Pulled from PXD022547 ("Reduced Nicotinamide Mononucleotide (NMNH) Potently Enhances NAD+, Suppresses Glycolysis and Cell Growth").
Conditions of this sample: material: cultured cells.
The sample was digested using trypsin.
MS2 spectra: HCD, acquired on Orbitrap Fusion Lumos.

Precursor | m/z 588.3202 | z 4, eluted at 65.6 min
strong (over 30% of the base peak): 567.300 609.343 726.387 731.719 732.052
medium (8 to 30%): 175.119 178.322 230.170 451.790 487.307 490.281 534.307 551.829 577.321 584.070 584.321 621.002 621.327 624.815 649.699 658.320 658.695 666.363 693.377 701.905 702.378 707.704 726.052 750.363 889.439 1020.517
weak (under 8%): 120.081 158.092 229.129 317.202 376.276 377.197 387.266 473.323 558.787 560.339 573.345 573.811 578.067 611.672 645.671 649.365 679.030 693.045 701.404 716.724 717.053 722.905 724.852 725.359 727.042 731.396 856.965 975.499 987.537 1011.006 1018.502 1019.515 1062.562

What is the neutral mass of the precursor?
(m/z − 1.00728) × 4 = 2349.252 Da.

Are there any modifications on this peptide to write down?
Yes, namely a TMT 6/10/11-plex tag on the N-terminus and a TMT 6/10/11-plex tag on K3.

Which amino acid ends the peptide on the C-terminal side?
Arginine (R)

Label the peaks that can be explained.
* 175.119 = y(1) +R
* 377.197 = y(3) +MA
* 490.281 = y(4) +L
* 621.327 = y(5) +M
* 750.363 = y(6) +E
* 567.300 = y(9)++ +NIR
* 624.815 = y(10)++ +D
* 724.852 = y(12)++ +AE
* 645.671 = y(14)+++ +K[+229.1629]E
* 317.202 = b(1) +[+229.1629]-S
* 387.266 = b(3)++ +VK[+229.1629]
* 451.790 = b(4)++ +E
* 487.307 = b(5)++ +A
* 551.829 = b(6)++ +E
* 609.343 = b(7)++ +D
* 666.363 = b(8)++ +N
* 722.905 = b(9)++ +I
* 534.307 = b(10)+++ +R
* 577.321 = b(11)+++ +E
* 621.002 = b(12)+++ +M
* 987.537 = b(13)++ +L
* 658.695 = b(13)+++
* 702.378 = b(14)+++ +M
* 726.052 = b(15)+++ +A
* 158.092 = y(1)-NH3
* 229.129 = y(2)-NH3
* 889.439 = y(7)-NH3
* 558.787 = y(9)-NH3++
* 856.965 = b(11)-NH3++
* 584.070 = prec-NH3++++
* 230.170 = tag ion
* 584.321 = prec-NH3++++ isotope
* 725.359 = y(12)++ isotope
* 726.387 = b(15)+++ isotope

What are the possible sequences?
1. [+229.1629]-SVK[+229.1629]EAEDNIREMLMAR: 99%

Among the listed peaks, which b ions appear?
b1, b3, b4, b5, b6, b7, b8, b9, b10, b11, b12, b13, b14 and b15.